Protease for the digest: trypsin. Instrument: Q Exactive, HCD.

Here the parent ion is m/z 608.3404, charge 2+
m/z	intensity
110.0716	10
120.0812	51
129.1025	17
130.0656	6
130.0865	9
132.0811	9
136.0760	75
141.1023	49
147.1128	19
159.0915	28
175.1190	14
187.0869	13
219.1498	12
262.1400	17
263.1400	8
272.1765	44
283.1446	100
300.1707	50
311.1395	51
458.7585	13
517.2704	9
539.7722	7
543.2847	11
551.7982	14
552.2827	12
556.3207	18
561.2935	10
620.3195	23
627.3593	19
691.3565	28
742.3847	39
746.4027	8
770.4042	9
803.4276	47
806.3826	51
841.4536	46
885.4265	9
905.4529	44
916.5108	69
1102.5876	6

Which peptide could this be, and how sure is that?
LWLGK(+57.02)AVEDK
Posterior probability: 85%
Runners-up: none found

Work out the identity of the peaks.
y1-H2O = 129.1025 | y1-NH3 = 130.0865 | y1 = 147.1128 | Imm-W = 159.0915 | y2 = 262.1400 | a2 = 272.1765 | b2 = 300.1707 | y8^2 = 458.7585 | y9^2 = 551.7982 | y5 = 561.2935 | y6 = 746.4027 | y7 = 803.4276 | y8 = 916.5108 | y9 = 1102.5876

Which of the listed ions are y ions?
y1, y2, y5, y6, y7, y8 and y9.

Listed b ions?
b2.